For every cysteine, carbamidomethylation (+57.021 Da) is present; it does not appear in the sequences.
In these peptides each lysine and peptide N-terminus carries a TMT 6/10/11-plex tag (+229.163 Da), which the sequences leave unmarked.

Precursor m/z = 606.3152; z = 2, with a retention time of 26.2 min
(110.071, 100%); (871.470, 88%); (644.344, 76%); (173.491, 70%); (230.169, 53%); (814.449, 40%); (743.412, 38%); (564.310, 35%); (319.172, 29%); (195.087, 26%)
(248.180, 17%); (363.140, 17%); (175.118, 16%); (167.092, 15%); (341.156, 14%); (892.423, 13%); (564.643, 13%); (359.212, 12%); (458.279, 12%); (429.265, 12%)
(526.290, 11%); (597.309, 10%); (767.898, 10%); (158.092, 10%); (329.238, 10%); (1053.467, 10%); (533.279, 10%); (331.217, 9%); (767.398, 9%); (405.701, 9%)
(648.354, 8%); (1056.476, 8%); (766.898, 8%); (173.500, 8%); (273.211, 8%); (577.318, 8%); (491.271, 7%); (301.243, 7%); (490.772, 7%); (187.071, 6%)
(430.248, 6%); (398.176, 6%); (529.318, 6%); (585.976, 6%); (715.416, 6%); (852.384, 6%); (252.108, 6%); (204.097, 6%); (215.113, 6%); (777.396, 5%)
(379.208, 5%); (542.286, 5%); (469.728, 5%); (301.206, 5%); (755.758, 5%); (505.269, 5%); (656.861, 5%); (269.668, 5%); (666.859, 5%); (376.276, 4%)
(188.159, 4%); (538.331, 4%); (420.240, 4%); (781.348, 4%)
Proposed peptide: VEADVAGHGQ (confidence 99%)
Modifications: only the fixed ones; Molecular formula: C48[13C]4H83N14[15N]O18; Share of listed intensity explained: 54%; Backbone bonds with an ion: 9 of 9; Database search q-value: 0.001; Neutral mass: 1210.616 Da; Peptide ends: one end was not made by the enzyme; Order not shown by the fragments: none
Annotated peaks: 204.097: y2; 341.156: y3; 398.176: y4; 329.238: b1; 458.279: b2; 529.318: b3; 644.344: b4; 743.412: b5; 814.449: b6; 871.470: b7; 533.279: b9++; 187.071: y2-NH3; 301.243: a1; 715.416: a5; 597.309: precursor-H2O++; 167.092: GH-CO internal; 195.087: GH internal; 252.108: GHG internal; 110.071: imm. H; 230.169: intact tag

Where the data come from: This one is from Sus scrofa domesticus. Conditions of this sample: strain: Large White; material: myocardial tissue. Peptides were produced with trypsin as the protease. Spectra were acquired by HCD fragmentation; the instrument was Orbitrap Fusion.